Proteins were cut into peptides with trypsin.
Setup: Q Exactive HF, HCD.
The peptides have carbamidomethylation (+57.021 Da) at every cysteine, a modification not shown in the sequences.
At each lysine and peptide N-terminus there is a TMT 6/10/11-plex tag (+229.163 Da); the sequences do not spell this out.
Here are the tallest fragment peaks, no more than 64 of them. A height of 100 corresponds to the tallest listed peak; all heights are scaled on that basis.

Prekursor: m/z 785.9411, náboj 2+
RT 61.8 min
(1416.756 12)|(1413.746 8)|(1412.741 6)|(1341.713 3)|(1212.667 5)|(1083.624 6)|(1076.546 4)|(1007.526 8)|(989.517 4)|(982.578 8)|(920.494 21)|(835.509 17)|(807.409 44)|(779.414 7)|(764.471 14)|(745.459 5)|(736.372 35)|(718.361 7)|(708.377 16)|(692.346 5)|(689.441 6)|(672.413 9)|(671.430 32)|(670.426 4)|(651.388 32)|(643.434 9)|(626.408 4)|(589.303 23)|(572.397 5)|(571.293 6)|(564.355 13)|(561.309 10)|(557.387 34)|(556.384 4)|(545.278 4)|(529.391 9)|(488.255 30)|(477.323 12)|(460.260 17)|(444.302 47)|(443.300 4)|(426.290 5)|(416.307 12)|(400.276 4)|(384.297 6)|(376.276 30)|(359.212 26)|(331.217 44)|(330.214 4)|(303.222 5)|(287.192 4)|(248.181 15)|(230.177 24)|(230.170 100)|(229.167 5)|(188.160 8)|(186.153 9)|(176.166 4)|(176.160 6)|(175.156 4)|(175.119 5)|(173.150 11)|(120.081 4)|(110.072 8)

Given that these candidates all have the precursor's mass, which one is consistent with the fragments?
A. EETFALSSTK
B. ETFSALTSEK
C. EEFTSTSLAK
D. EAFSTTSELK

(A)

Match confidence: almost certain
Fragment annotation: 230.170 whole tag | 331.217 a_1 | 807.409 b_5 | 736.372 b_4 | 651.388 y_4 | 376.276 y_1 | 488.255 b_2 | 359.212 b_1 | 589.303 b_3 | 920.494 b_6 | 460.260 a_2 | 835.509 y_6 | 708.377 a_4 | 764.471 y_5 | 564.355 y_3 | 477.323 y_2 | 561.309 a_3 | 982.578 y_7 | 1007.526 b_7 | 718.361 b_4-H2O | 779.414 a_5 | 1083.624 y_8 | 571.293 b_3-H2O | 1212.667 y_9 | 989.517 b_7-H2O | 1076.546 b_8-H2O | 120.081 imm. F